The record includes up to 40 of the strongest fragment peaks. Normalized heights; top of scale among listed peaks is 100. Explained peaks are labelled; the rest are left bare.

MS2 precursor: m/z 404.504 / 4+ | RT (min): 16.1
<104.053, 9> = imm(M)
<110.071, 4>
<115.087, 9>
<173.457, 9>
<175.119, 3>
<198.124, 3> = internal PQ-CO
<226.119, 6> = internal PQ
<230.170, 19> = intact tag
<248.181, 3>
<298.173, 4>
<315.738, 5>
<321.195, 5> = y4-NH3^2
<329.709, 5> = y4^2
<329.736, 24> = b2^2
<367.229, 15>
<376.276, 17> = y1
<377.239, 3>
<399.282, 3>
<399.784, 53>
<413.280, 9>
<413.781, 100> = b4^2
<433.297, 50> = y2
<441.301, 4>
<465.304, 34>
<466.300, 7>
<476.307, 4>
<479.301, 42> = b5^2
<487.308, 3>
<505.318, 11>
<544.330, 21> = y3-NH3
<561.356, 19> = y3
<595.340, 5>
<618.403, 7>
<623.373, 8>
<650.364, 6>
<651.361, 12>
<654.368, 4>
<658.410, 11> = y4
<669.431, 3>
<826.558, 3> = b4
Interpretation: (tmt)-AK(tmt)PAMPQGK(tmt) [99%]
Modifications: a TMT 6/10/11-plex tag on the N-terminus, a TMT 6/10/11-plex tag on K2 and a TMT 6/10/11-plex tag on K9 | Formula: C64[13C]12H130N15[15N]3O17S | Backbone bonds with an ion: 6 of 8

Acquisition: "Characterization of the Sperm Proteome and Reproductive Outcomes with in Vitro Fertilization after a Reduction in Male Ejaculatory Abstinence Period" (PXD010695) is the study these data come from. Sample origin: Homo sapiens. The sample: material: sperm from semen; clinical group: normal. The digesting enzyme was trypsin. Instrument: Orbitrap Fusion; fragmentation: HCD.